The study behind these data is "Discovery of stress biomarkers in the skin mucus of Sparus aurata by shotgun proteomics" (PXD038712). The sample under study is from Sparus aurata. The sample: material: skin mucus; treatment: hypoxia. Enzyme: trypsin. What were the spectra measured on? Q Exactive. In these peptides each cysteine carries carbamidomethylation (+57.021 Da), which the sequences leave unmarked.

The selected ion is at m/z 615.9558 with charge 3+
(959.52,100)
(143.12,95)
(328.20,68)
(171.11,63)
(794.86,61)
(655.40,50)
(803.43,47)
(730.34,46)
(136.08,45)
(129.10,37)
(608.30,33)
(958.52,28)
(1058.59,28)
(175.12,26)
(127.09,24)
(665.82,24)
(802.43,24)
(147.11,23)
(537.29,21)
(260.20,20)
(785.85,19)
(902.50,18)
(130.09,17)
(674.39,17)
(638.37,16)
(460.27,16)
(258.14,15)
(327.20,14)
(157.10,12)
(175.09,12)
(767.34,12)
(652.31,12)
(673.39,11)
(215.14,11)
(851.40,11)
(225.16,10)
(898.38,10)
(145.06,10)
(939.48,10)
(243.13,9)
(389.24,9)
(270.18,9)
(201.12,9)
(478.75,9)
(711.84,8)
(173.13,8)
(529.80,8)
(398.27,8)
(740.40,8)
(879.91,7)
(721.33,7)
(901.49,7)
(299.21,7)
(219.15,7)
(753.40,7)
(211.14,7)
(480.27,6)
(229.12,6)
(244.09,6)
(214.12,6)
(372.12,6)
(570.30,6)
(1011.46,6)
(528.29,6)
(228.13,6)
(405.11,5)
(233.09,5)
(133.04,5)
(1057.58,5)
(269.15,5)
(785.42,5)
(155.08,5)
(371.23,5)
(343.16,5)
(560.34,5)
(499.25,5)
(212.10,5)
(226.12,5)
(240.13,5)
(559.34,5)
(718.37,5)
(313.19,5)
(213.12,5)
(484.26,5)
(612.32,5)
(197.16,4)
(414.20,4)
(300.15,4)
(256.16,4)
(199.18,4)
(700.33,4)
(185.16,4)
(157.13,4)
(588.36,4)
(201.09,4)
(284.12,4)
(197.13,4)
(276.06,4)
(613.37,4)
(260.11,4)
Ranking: {"SGLEEDCVWDPNRIR": "99%"}
Modifications: only the fixed ones | Formula: C77H120N24O27S | Theoretical neutral mass: 1844.8475 Da | Error: -1.1 ppm | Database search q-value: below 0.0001
Assignments:
| m/z | ion |
|---|---|
| 175.12 | y1 |
| 655.40 | y5 |
| 328.20 | y5^2 |
| 478.75 | y7^2 |
| 528.29 | y8^2 |
| 608.30 | y9^2 |
| 665.82 | y10^2 |
| 730.34 | y11^2 |
| 794.86 | y12^2 |
| 851.40 | y13^2 |
| 879.91 | y14^2 |
| 145.06 | b2 |
| 258.14 | b3 |
| 638.37 | y5-NH3 |
| 753.40 | y6-NH3 |
| 939.48 | y7-NH3 |
| 721.33 | y11-H2O^2 |
| 785.85 | y12-H2O^2 |
| 240.13 | b3-H2O |
| 300.15 | internal-GLE |
| 405.11 | internal-EDC |
| 133.04 | immonium C(cam) |